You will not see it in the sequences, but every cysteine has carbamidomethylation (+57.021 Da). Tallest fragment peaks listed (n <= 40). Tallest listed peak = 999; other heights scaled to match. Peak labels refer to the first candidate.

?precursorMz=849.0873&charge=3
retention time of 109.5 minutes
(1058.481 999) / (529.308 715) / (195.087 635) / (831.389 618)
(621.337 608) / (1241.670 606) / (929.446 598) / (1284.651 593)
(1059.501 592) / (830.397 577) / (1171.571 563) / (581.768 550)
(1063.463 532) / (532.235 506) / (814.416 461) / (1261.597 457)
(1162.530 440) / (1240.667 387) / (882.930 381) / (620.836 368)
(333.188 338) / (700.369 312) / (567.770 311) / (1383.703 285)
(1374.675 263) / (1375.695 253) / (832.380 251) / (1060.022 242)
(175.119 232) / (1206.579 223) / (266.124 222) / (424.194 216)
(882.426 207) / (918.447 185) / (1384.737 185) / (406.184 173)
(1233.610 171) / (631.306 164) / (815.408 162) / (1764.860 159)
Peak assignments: y1 +R 175.12 | y3 +GT 333.19 | y5 +PV 529.31 | y7 +GN 700.37 | y8 +N 814.42 | y9 +D 929.45 | y10 +E 1058.48 | y11 +I 1171.57 | y12 +L 1284.65 | b9 1063.46 | b9 2+ 532.24 | b10 +V 1162.53 | b10 2+ 581.77 | b11 +V 1261.60 | b11 2+ 631.31 | b12 +L 1374.68 | a11 1233.61
Assignment: MTPRFDSNNVVLIEDNGNPVGTR
Est. probability: 99%
Next best: -
Modified residues: none; Chemical formula: C107H173N33O37S; Calculated monoisotopic mass: 2544.2391 Da; Matched intensity: 50%; Organism: Homo sapiens; Observed mass: 2544.240 Da

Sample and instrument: Species listed for the study: Homo sapiens and Mus musculus. The proteins underwent trypsin digestion. Source instrument: Q Exactive.